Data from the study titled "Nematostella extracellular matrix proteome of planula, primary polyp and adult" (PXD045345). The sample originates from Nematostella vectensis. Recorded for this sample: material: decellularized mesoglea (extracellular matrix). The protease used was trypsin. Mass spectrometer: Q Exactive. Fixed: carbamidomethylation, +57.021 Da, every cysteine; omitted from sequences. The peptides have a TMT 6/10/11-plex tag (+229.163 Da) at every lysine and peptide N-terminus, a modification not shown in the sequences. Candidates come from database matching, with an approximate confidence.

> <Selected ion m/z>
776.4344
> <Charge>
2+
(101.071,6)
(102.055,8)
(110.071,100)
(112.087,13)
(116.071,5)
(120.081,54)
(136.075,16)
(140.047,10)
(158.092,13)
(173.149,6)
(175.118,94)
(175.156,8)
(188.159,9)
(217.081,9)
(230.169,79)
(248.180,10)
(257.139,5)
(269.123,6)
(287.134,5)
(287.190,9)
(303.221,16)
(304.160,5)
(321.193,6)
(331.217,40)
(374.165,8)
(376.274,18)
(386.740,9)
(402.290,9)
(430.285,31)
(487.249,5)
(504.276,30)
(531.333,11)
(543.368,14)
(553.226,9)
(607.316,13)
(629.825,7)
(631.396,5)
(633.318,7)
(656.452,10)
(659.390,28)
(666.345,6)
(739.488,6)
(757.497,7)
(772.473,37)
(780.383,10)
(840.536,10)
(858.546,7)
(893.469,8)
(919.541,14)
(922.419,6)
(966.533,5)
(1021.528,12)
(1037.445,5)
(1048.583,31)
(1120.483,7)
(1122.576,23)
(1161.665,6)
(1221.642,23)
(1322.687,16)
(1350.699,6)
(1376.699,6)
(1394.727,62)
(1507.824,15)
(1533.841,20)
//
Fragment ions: 175.118 y(1) +R | 304.160 y(2) +E | 504.276 y(4) +LS | 633.318 y(5) +E | 780.383 y(6) +F | 893.469 y(7) +L | 1021.528 y(8) +Q | 1122.576 y(9) +T | 1221.642 y(10) +V | 331.217 b(1) +T | 430.285 b(2) +V | 531.333 b(3) +T | 659.390 b(4) +Q | 772.473 b(5) +L | 919.541 b(6) +F | 1048.583 b(7) +E | 1161.665 b(8) +L | 158.092 y(1)-NH3 | 287.134 y(2)-NH3 | 374.165 y(3)-NH3 | 487.249 y(4)-NH3 | 303.221 a(1) | 402.290 a(2) | 631.396 a(4) | 217.081 internal SE | 101.071 imm. Q | 102.055 imm. E | 112.087 imm. R-NH3 | 120.081 imm. F | 230.169 tag ion
Sequence: TVTQLFELSER
Estimated confidence: very strong
Modified residues: only the fixed ones; Elemental formula: C66[13C]4H115N16[15N]O22; Precursor error: +2.3 ppm; Matched intensity: 59%; Backbone bonds with an ion: 10 of 10; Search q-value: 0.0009; Organism: Nematostella vectensis; Measured neutral mass: 1550.854 Da; Termini: one end was not made by the enzyme